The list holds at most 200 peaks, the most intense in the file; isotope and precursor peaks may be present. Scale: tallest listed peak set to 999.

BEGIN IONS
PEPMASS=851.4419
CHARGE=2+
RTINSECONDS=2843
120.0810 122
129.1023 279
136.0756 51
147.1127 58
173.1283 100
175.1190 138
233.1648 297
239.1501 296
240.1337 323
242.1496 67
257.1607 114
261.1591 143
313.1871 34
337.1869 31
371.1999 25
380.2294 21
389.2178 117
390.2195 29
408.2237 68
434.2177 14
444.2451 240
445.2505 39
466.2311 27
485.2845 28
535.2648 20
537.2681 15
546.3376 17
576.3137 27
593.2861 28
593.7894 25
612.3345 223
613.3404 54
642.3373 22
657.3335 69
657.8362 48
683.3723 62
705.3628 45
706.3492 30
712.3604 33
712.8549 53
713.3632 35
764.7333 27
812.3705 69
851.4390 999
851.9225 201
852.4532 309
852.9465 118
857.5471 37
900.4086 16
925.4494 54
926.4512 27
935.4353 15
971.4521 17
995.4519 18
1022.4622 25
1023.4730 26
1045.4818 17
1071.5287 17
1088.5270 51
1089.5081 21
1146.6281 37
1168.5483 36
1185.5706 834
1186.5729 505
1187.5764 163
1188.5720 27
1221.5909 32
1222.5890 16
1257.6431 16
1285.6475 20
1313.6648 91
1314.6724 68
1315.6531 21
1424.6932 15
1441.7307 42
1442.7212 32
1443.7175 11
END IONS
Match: FIQKPYINYTMQR - near certain, 99%
Modifications: none | Elemental formula: C79H120N20O20S | Precursor error: -0.9 ppm | Explained intensity: 58% | Source protein: BCLAF1 and THRAP3 family member 3 (Bclaf3, A2AG58) | Residues: 628-640
Peaks accounted for: 175.1190 y1, 434.2177 y3, 535.2648 y4, 812.3705 y6, 925.4494 y7, 1088.5270 y8, 1185.5706 y9, 593.2861 y9(2+), 1313.6648 y10, 657.3335 y10(2+), 1441.7307 y11, 261.1591 b2, 389.2178 b3, 1168.5483 y9-NH3, 1424.6932 y11-NH3, 712.3604 y11-H2O(2+), 712.8549 y11-NH3(2+), 233.1648 a2, 851.4390 precursor(2+), 242.1496 int. IQ, 257.1607 int. QK, 120.0810 imm F, 136.0756 imm Y, 390.2195 b3 M+1, 593.7894 y9(2+) M+1, 657.8362 y10(2+) M+1, 713.3632 y11-NH3(2+) M+1, 926.4512 y7 M+1, 1186.5729 y9 M+1, 1187.5764 y9 M+2, 1188.5720 y9 M+3, 1314.6724 y10 M+1

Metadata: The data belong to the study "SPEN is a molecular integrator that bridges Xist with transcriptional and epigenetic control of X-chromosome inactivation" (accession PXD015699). The sample comes from Mus musculus. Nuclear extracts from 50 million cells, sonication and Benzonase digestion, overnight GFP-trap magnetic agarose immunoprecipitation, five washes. Conditions of this sample: material: nuclear extract; extract: GFP-trap immunoprecipitate. The peptides come from proteins digested with trypsin. Instrument = Q Exactive HF-X; fragmentation = HCD.